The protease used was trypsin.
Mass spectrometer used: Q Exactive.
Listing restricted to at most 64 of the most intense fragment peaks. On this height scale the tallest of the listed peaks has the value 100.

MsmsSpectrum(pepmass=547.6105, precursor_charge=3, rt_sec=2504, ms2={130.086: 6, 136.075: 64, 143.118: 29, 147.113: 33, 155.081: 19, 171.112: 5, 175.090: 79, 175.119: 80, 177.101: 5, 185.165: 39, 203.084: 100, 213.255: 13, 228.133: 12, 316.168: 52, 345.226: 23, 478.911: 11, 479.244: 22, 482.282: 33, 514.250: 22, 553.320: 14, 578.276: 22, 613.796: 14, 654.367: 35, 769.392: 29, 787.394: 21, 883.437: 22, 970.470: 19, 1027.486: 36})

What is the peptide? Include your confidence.
AMLVAGAGSNDTAHAVR
Reliability: 99%
Also possible: -

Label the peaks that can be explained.
ion	m/z
y1	175.12
y3	345.23
y4	482.28
y5	553.32
y6	654.37
y7	769.39
y8	883.44
y9	970.47
y10	1027.49
y10^2	514.25
y12^2	578.28
y13^2	613.80
b2	203.08
b3	316.17
a2	175.09
int VA-28	143.12
int VA	171.11
int VAG	228.13

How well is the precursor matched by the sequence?
Since the calculated m/z is 547.6106, the error works out to -0.2 ppm.